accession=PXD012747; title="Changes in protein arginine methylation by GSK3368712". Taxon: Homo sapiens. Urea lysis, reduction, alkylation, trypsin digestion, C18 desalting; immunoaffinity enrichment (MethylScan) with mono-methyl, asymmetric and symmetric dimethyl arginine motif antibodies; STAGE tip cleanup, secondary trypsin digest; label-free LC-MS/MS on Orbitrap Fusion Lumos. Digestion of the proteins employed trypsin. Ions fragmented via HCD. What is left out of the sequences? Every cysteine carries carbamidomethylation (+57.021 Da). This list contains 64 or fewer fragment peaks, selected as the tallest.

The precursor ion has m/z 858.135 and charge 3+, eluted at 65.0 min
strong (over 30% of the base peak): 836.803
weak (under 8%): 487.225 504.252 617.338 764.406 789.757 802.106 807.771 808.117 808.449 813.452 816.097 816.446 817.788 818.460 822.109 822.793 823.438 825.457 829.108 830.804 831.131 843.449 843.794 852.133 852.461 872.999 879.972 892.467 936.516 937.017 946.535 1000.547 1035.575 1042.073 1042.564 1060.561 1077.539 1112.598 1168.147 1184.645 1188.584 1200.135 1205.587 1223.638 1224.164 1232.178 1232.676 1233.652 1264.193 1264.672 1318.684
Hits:
  QLR[Dimethyl]M[Oxidation]QLQQR[Dimethyl]LQGQQFLNQSR (confidence 40%)
  other (confidence 60%)
Observed mass: 2571.383 Da
Assignments: y(4)-NH3 487.225, y(4) 504.252, y(5) 617.338, y(6) 764.406, prec-CH4SO³⁺ 836.803, prec-H2O³⁺ 852.133, prec-NH3³⁺ 852.461, y(14)²⁺ 879.972, y(7) 892.467, y(15)²⁺ 936.516, y(15)²⁺+i 937.017, y(16)²⁺ 1000.547, y(9) 1077.539, y(10)-NH3 1188.584, y(10) 1205.587, y(11) 1318.684